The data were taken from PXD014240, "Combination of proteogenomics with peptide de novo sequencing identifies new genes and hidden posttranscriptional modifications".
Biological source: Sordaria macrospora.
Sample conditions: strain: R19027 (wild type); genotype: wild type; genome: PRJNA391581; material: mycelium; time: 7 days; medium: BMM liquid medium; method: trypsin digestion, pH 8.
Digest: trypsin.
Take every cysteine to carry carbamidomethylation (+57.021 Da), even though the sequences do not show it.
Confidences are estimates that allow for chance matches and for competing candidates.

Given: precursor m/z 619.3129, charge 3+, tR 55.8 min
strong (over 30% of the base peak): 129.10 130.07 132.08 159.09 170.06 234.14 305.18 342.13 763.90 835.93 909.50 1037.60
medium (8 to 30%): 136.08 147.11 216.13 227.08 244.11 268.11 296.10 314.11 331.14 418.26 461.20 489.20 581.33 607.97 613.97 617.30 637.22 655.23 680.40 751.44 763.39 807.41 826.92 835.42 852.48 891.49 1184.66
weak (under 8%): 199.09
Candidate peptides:
  WGSPEDFKGTAVYLASK (confident)
Mods: none
Theoretical neutral mass: 1854.9152 Da
Share of listed intensity explained: 56%
Cleavages seen: 14 of 16
Protein's organism: Sordaria macrospora
Neutral mass: 1854.917 Da
Order not fixed by the main ion series: P4-D6
Annotation: 136.08 = imm(Y); 147.11 = y_1; 159.09 = imm(W); 216.13 = y_2-H2O; 234.14 = y_2; 244.11 = b_2; 305.18 = y_3; 331.14 = b_3; 342.13 = internal PED; 418.26 = y_4; 489.20 = internal PEDF; 581.33 = y_5; 617.30 = internal PEDFK; 680.40 = y_6; 751.44 = y_7; 763.39 = y_14²⁺; 835.42 = y_16²⁺; 852.48 = y_8; 891.49 = y_9-H2O; 909.50 = y_9; 1037.60 = y_10; 1184.66 = y_11